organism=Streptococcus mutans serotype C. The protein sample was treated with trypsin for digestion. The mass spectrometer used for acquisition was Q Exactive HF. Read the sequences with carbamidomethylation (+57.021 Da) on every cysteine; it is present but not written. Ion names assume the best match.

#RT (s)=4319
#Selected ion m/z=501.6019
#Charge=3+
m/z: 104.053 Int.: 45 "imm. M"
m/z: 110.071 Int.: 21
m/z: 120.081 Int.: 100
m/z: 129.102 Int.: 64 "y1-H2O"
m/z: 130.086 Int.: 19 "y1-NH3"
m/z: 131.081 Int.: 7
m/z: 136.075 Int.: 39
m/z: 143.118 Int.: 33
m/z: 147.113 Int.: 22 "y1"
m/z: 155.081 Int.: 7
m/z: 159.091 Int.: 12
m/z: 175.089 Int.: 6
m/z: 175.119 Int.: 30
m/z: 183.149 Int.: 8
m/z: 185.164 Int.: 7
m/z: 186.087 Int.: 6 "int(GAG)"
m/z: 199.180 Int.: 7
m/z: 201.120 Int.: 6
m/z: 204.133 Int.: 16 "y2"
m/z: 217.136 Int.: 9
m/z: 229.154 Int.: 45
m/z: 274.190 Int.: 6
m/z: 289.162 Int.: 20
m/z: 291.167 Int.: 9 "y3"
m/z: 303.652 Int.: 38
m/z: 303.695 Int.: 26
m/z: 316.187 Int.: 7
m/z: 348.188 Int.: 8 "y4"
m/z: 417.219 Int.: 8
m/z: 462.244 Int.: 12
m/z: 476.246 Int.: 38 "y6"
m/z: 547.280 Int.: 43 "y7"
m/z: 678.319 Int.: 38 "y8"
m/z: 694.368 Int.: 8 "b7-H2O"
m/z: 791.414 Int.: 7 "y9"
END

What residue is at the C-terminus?
Lysine, written K.

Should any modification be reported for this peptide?
No modifications to list.

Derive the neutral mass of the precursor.
Neutral mass: 1501.784 Da; formula: (m/z − 1.00728) × 3.

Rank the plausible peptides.
TTEGPLLIMAGAGSGK
Confidence in the match: 99%

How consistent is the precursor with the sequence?
Calculated m/z: 501.6010; error: +1.9 ppm.

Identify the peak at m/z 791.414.
That's y9 at m/z 791.414, in other words the last 9 residues (IMAGAGSGK), charge 1+.